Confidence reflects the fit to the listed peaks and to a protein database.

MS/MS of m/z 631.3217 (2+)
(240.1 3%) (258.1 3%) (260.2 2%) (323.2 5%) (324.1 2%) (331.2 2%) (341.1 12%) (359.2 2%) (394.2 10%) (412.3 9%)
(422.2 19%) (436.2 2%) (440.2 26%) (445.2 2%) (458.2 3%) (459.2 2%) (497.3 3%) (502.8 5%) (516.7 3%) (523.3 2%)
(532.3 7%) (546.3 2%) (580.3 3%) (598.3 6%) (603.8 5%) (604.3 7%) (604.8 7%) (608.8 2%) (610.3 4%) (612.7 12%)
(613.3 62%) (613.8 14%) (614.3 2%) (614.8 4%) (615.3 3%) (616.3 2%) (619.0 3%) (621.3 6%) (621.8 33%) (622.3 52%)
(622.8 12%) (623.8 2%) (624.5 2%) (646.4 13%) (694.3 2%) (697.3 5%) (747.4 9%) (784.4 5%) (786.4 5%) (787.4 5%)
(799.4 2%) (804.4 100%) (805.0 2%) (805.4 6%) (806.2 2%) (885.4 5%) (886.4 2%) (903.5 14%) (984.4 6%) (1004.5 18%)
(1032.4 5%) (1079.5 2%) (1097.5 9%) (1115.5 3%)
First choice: EQTVGTNSNAIK (99%)
Modified residues: none
Formula: C51H88N16O21
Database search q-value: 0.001
Measured neutral mass: 1260.629 Da
Order taken from the database: E1-Q2, N9-A10, I11-K12
Explained peaks:
ion	m/z
y_8	804.4
precursor-H2O^2	622.3
b_4-H2O	440.2
y_10	1004.5
y_9	903.5
y_6	646.4
b_3-H2O	341.1
b_11-H2O	1097.5
y_7	747.4
y_5	532.3
b_6-H2O	598.3
b_10-H2O	984.4
y_10^2	502.8
y_8-NH3	787.4
y_9-H2O	885.4
y_8-H2O	786.4
b_2-H2O	240.1
b_5-H2O	497.3
b_4	458.2
b_2	258.1
y_4	445.2
y_2	260.2
b_8-H2O	799.4
b_3	359.2

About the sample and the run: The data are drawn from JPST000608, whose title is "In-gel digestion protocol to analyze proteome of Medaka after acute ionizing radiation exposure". The enzyme used for digestion was trypsin. Fragment tolerance: 0.5 m/z.